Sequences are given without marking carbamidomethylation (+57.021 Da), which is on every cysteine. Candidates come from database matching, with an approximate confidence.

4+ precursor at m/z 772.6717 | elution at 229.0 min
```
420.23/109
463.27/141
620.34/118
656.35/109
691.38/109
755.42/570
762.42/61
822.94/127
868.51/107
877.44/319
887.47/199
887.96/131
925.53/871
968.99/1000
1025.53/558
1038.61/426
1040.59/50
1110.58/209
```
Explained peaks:
- 420.23: y3 +CLK
- 620.34: y5 +SL
- 691.38: y6 +A
- 762.42: y7 +A
- 877.44: y8 +D
- 822.94: y15++
- 887.47: y16++ +E
- 968.99: y17++ +Y
- 1025.53: y18++ +I
- 1110.58: y20++ +GI
- 656.35: b6
- 755.42: b7 +V
- 868.51: b8 +I
- 925.53: b9 +G
- 463.27: b9++
- 1038.61: b10 +I
Peptide call: MRTPLGVIGIIYESRPNVTIDAASLCLK (0.90)
Formula: C136H231N37O40S2
Cleavages seen: 13 of 27
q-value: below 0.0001
Species: Pseudomonas putida
Neutral mass: 3086.658 Da
Residues the ladder does not order: M1-G6, S14-I20, S24-L25, C26-K28

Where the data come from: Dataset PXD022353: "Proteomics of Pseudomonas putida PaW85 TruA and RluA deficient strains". Species sampled: Pseudomonas putida KT2440. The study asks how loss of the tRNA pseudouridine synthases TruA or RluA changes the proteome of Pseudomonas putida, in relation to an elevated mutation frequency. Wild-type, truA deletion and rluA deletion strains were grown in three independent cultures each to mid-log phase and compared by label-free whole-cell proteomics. Sample conditions: strain: PaW85 (KT2440 isogenic); material: whole cells; genotype: rluA deletion; medium: M9 glucose + casamino acids; time: mid-log phase. The proteins underwent trypsin digestion. Measurements were performed with LTQ Orbitrap XL as the instrument.